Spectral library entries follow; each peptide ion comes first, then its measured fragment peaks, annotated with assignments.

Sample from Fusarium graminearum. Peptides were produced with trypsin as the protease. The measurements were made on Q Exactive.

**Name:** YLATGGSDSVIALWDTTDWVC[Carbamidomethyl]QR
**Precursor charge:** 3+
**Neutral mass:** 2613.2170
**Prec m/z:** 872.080
Mass,Relative intensity %,label
187.108,12,SV internal
191.103,16,
216.099,14,TGG internal
229.119,10,
249.160,48,a2
277.156,36,b2
285.086,12,
300.192,16,SVI internal
302.113,12,WD internal
303.178,14,y2
328.115,13,
348.191,14,b3
399.155,11,
403.160,8,WDT internal
446.182,22,y3-17
463.209,78,y3
476.226,8,
532.767,11,
562.277,46,y4
708.406,13,
731.326,12,y5-17
733.304,9,
748.360,100,y5
770.372,11,
793.387,9,
799.448,24,
823.428,29,
834.366,16,b9-18
852.376,13,b9
863.386,60,y6
898.510,11,
915.434,14,
922.489,11,
933.435,32,b10-18
951.440,36,b10
954.469,10,
956.542,15,
964.432,45,y7
1027.585,13,
1036.536,9,a11
1046.521,11,b11-18
1048.487,9,
1064.531,14,b11
1065.483,71,y8
1066.471,34,
1067.501,9,
1076.552,11,
1107.570,12,a12
1117.563,20,b12-18
1118.550,9,
1135.562,15,b12
1162.485,9,y9-18
1180.507,89,y9
1204.622,27,
1223.616,11,
1291.662,9,
1348.587,12,y10-18
1349.574,9,y10-17
1366.592,75,y10
1405.708,14,
1406.684,8,
1479.691,17,y11
1480.660,10,
1550.702,15,y12
Est. probability: 0.99